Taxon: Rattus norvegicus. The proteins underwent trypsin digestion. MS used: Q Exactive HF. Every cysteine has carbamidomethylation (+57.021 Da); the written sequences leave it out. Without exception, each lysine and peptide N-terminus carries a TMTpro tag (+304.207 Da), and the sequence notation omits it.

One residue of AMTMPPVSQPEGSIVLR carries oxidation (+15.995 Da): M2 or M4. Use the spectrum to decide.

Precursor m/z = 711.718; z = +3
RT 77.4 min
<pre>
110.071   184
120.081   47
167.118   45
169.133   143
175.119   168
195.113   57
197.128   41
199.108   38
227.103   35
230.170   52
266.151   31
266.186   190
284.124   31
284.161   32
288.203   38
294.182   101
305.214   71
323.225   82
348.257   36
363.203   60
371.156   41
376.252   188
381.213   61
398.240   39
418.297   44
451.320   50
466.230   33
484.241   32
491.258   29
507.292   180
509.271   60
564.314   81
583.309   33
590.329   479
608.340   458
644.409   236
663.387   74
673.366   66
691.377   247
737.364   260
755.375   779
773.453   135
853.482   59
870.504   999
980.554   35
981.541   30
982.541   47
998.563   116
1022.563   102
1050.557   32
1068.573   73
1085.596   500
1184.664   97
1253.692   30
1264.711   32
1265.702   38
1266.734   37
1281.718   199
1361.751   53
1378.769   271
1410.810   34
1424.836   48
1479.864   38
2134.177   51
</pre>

Checked against b2 at 507.292 and b3 at 608.340: M4 fits, no fit for M2. Site assignment: M4 (AMTM[+15.9949]PPVSQPEGSIVLR).

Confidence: 0.99
Peak labels: 167.118 = internal PP-CO | 169.133 = internal PV-CO | 175.119 = y1 | 195.113 = internal PP | 197.128 = internal PV | 199.108 = internal PE-CO | 227.103 = internal PE | 266.151 = internal PVS-H2O | 284.124 = internal PEG | 284.161 = internal PVS | 288.203 = y2 | 294.182 = internal PPV | 305.214 = intact tag | 348.257 = a1 | 371.156 = internal PEGS | 376.252 = b1 | 381.213 = internal PPVS | 484.241 = internal PEGSI | 507.292 = b2 | 509.271 = y14^3+ | 583.309 = internal PEGSIV | 590.329 = b3-H2O | 608.340 = b3 | 644.409 = y6 | 691.377 = b4-CH4SO | 737.364 = b4-H2O | 755.375 = b4 | 773.453 = y7 | 853.482 = y8-NH3 | 870.504 = y8 | 980.554 = y9-H2O | 981.541 = y9-NH3 | 998.563 = y9 | 1068.573 = y10-NH3 | 1085.596 = y10 | 1184.664 = y11 | 1281.718 = y12 | 1361.751 = y13-NH3 | 1378.769 = y13